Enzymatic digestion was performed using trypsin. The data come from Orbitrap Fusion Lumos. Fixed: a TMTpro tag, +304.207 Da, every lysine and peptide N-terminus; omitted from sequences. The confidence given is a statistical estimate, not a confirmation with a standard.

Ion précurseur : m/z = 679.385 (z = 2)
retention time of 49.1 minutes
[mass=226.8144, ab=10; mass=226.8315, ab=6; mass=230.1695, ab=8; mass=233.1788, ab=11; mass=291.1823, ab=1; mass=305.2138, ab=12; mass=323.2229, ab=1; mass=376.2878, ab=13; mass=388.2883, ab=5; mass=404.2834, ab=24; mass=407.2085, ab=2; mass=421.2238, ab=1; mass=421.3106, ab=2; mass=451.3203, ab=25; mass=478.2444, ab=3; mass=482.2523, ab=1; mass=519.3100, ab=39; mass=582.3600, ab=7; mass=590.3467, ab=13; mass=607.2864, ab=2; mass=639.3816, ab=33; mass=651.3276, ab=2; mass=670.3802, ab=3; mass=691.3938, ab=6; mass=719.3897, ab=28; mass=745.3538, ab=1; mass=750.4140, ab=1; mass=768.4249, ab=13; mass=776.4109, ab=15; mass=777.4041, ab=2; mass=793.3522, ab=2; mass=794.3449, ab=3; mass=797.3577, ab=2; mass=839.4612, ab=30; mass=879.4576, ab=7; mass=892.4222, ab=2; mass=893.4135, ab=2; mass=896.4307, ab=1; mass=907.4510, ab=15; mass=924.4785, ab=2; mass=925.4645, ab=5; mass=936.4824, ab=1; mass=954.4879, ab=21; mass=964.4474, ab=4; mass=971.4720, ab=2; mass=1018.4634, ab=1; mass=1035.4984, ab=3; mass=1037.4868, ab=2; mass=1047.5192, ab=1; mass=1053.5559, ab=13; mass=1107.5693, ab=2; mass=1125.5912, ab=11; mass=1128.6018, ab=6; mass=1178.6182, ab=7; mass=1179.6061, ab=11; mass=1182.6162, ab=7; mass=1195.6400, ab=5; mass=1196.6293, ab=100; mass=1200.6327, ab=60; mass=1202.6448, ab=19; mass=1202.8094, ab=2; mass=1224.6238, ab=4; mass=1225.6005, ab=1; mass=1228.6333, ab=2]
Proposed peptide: VDAEGMK - 0.99
PTMs: only the fixed ones
Molecular formula: C46[13C]14H102N10[15N]4O18S
Cleavages seen: 6 of 6
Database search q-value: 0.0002
Measured neutral mass: 1356.755 Da
Fragment assignments:
| m/z | ion |
|---|---|
| 451.3203 | y1 |
| 582.3600 | y2 |
| 639.3816 | y3 |
| 768.4249 | y4 |
| 839.4612 | y5 |
| 954.4879 | y6 |
| 404.2834 | b1 |
| 519.3100 | b2 |
| 590.3467 | b3 |
| 719.3897 | b4 |
| 776.4109 | b5 |
| 907.4510 | b6 |
| 750.4140 | y4-18 |
| 936.4824 | y6-18 |
| 376.2878 | a1 |
| 691.3938 | a4 |
| 879.4576 | a6 |
| 670.3802 | precursor-18^2 |
| 305.2138 | cleaved tag |